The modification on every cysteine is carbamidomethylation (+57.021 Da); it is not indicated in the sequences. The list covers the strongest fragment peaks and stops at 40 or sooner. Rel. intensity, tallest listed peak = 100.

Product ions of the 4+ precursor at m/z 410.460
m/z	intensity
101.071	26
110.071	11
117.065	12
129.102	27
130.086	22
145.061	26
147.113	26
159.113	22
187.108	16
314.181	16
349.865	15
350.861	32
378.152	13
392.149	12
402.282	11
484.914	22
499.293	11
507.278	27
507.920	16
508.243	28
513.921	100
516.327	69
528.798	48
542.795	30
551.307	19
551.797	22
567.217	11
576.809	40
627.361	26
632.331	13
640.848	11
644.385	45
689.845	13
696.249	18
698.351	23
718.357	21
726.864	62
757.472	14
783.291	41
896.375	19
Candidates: {"VSGN(deam)QHEELQNVRK": "likely, 80%", "VSGNQ(deam)HEELQNVRK": "unlikely, 15%"}
Same sequence; the site is what is uncertain.
From protein: Atlastin-1 (ATL1, Q8WXF7); Protein positions: 242-255; Measured neutral mass: 1637.811 Da
Marked peaks, assuming the first:
mz,ion
101.071,immonium Q
110.071,immonium H
117.065,int. SG-CO
129.102,y1-H2O
130.086,y1-NH3
145.061,int. SG
147.113,y1
159.113,a2
187.108,b2
314.181,y5-NH3 2+
402.282,y3
484.914,y12 3+
499.293,y4-NH3
513.921,y13 3+
516.327,y4
576.809,y9 2+
627.361,y5-NH3
632.331,y10-NH3 2+
644.385,y5
689.845,y11-NH3 2+
698.351,y11 2+
718.357,y12-NH3 2+
726.864,y12 2+
757.472,y6

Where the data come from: Taxonomy: Homo sapiens. Proteins were digested with trypsin. Which fragmentation method? HCD.